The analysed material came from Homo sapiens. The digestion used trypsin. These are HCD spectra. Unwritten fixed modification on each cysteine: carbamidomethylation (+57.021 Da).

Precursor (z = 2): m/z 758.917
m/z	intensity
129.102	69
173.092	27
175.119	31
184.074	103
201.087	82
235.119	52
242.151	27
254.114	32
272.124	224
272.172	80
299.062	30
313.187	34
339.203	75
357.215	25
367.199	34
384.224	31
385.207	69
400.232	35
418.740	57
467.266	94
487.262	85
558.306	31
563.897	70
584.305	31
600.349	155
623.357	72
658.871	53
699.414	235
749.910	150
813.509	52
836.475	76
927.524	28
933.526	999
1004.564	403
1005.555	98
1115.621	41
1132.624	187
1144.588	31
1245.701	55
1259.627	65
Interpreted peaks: 173.092 -> a2; 175.119 -> y1; 201.087 -> b2; 235.119 -> internal-PH; 242.151 -> internal-LQ; 254.114 -> b3-H2O; 272.124 -> b3; 272.172 -> y2; 313.187 -> internal-ALQ; 357.215 -> a4; 367.199 -> b4-H2O; 384.224 -> internal-AALQ; 385.207 -> b4; 400.232 -> y3; 418.740 -> y7^2+; 467.266 -> y8^2+; 487.262 -> y4; 558.306 -> y10-NH3^2+; 584.305 -> b6; 600.349 -> y5; 623.357 -> y11^2+; 658.871 -> y12^2+; 699.414 -> y6; 749.910 -> precursor-H2O^2+; 836.475 -> y7; 933.526 -> y8; 1004.564 -> y9; 1132.624 -> y10; 1245.701 -> y11
Peptide candidates:
1) EAALQAPHVLSQPR (confidence 99%)
Molecular formula: C66H109N21O20; Calculated mass: 1515.8158 Da; Matched intensity: 84%; Backbone bonds with an ion: 12 of 13; Protein: Transmembrane protein 266 (TMEM266, Q2M3C6); Residues: 270-283; Organism: Homo sapiens; Measured neutral mass: 1515.819 Da; Order not shown by the fragments: E1-A2